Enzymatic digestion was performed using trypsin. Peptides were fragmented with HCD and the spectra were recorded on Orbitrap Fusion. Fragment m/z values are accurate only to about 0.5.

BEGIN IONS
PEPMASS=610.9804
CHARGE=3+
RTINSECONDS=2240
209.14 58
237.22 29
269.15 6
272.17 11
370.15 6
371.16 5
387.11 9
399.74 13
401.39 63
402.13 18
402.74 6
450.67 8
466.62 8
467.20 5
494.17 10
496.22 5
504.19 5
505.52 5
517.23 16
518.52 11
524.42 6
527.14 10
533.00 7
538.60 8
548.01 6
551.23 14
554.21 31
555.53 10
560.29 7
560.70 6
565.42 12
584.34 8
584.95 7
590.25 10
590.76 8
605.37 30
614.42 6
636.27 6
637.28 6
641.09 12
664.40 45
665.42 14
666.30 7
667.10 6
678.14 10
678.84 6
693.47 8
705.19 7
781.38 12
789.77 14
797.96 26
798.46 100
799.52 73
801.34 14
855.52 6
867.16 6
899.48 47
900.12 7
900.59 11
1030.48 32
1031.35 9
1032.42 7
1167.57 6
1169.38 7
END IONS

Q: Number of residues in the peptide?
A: 16 residues.

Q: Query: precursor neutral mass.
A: Multiplying (m/z − 1.00728) by 3 gives a neutral mass of 1829.919 Da.

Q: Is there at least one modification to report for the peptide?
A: No, there is none to report.

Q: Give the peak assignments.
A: y2 +PR 272.17 | y5 +ITQ 614.42 | y7 +PS 798.46 | y7(2+) 399.74 | y8 +T 899.48 | y9 +M 1030.48 | y10 +H 1167.57 | y10(2+) 584.34 | y11(2+) +I 641.09 | y14(2+) +GQE 797.96 | b2 +HV 237.22 | b5 +GQE 551.23 | b6 +I 664.40 | b7 +H 801.34 | b7(2+) 401.39 | b8(2+) +M 466.62 | b9(2+) +T 517.23 | y7-17 781.38 | a2 209.14 | b6+i 665.42 | y9+i 1031.35

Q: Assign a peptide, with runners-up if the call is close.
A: HVGQEIHMTPSITQPR (prob. 99%)